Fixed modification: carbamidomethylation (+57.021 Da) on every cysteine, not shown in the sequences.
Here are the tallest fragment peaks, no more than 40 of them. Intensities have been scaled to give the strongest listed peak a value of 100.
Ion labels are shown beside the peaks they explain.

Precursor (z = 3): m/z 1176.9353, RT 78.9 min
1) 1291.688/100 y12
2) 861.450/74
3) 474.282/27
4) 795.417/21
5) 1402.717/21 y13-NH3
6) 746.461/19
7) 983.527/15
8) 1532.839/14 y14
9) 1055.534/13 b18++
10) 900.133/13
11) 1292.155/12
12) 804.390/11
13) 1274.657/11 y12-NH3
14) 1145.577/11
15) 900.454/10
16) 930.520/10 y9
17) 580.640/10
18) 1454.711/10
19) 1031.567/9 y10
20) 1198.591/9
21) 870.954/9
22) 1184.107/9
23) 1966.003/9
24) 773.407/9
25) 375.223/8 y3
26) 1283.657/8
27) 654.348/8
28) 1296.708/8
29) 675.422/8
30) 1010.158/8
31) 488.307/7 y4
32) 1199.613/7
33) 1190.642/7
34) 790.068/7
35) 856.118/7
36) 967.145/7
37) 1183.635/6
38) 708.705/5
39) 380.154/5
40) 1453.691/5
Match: KIKVYAPAFE(+43.99)NCATEMVLQPYTGGSQILVEK - outside chance, 15%; KIKVYAPAFENCATE(+43.99)MVLQPYTGGSQILVEK - outside chance, 15%
Localization is not certain.
Measured neutral mass: 3527.784 Da

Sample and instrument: In terms of species, the sample is from Dreissena polymorpha. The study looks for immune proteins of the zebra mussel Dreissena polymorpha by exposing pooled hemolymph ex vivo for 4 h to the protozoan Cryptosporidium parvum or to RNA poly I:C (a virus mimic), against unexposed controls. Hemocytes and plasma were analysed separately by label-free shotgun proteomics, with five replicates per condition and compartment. Proteolysis was carried out with trypsin. Measurements were performed with Q Exactive HF as the instrument.